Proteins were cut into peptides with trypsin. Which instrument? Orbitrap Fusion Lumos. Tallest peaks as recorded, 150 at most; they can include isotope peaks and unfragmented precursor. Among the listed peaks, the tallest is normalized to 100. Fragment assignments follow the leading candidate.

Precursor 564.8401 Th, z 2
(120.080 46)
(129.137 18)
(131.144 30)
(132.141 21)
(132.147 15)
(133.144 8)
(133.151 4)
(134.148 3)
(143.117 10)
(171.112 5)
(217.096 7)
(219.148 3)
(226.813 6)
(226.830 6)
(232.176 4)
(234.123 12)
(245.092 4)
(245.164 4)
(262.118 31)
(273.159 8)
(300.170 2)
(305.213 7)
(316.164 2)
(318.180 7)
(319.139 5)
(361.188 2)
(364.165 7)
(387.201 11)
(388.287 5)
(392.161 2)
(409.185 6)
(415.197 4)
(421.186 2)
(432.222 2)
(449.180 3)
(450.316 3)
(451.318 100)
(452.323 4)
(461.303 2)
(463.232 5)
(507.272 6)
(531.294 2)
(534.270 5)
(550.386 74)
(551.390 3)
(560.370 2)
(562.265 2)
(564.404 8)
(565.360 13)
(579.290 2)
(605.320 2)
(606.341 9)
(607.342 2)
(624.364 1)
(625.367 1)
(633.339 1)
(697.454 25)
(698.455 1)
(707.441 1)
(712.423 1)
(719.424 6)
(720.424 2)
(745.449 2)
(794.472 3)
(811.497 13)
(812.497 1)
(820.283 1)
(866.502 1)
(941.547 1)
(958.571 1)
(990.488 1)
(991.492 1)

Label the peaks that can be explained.
120.080 is immonium F; 129.137 is reporter ion; 131.144 is reporter ion; 132.141 is reporter ion; 132.147 is reporter ion; 133.144 is reporter ion; 133.151 is reporter ion; 134.148 is reporter ion; 143.117 is a2+; 171.112 is b2+; 234.123 is FN-CO internal; 262.118 is FN internal; 300.170 is b3-H2O+; 305.213 is cleaved tag; 318.180 is b3+; 361.188 is NFV internal; 409.185 is FNF internal; 415.197 is b4-NH3+; 432.222 is b4+; 451.318 is y1+; 452.323 is y1+ isotope; 550.386 is y2+; 551.390 is y2+ isotope; 562.265 is b5-NH3+; 579.290 is b5+; 697.454 is y3+; 698.455 is y3+ isotope; 794.472 is y4-NH3+; 811.497 is y4+; 812.497 is y4+ isotope; 941.547 is y5-NH3+; 958.571 is y5+

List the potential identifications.
GLFNFVK[TMTpro]
Est. probability: 98%

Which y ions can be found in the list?
y1, y2, y3, y4 and y5.